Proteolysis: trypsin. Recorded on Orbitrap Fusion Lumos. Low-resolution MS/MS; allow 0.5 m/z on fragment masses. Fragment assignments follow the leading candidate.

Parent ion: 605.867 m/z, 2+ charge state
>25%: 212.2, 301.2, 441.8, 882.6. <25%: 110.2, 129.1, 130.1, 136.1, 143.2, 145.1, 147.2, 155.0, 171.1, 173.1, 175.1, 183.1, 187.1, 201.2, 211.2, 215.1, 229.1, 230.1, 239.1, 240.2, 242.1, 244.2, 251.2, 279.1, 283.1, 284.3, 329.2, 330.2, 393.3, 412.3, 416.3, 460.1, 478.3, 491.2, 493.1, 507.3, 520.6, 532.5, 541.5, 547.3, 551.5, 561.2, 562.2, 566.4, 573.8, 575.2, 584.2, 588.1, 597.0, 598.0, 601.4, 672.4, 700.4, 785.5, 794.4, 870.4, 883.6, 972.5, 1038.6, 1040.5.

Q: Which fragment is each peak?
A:
* 145.1 = a2
* 155.0 = b2-H2O
* 173.1 = b2
* 175.1 = y1
* 212.2 = b3-H2O
* 229.1 = y2-NH3
* 230.1 = b3
* 301.2 = a4
* 329.2 = b4
* 416.3 = y4
* 441.8 = y8++
* 597.0 = precursor-H2O++
* 601.4 = y5
* 672.4 = y6
* 785.5 = y7
* 882.6 = y8
* 883.6 = y8 isotope
* 1038.6 = y10

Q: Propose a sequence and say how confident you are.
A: ATGVPLAK(cam)VAAR - 0.90